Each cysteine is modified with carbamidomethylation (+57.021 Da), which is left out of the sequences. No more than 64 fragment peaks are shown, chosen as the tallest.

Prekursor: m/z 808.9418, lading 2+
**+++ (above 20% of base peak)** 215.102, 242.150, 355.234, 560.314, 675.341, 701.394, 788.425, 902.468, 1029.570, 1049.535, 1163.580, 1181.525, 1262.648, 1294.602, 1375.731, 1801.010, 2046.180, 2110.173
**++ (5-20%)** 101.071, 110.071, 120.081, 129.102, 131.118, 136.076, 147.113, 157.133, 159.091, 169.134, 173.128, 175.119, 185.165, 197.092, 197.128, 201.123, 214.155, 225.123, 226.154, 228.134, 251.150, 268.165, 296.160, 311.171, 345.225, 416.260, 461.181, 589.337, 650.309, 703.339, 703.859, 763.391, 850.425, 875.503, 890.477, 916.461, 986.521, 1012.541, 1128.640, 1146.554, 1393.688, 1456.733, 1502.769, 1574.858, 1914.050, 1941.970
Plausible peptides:
  LQIVNFNLN[Deamidated]GSLQR | 0.99
Theoretical neutral mass: 1615.8682 Da
Precursor error: +0.5 ppm
Bonds covered: 10 of 13
Precursor neutral mass: 1615.869 Da
Matched peaks: 175.119 (y1); 416.260 (y3); 560.314 (y5); 675.341 (y6); 788.425 (y7); 902.468 (y8); 1049.535 (y9); 1163.580 (y10); 1262.648 (y11); 1375.731 (y12); 242.150 (b2); 355.234 (b3); 1146.554 (y10-NH3); 225.123 (b2-NH3); 214.155 (a2); 173.128 (SL-CO internal); 201.123 (SL internal); 228.134 (NL internal); 101.071 (Imm-Q); 120.081 (Imm-F)

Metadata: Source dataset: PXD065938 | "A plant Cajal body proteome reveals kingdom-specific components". Sample: Nicotiana benthamiana. The digest was prepared with trypsin. Note that fragments of known charge are reported as if singly charged.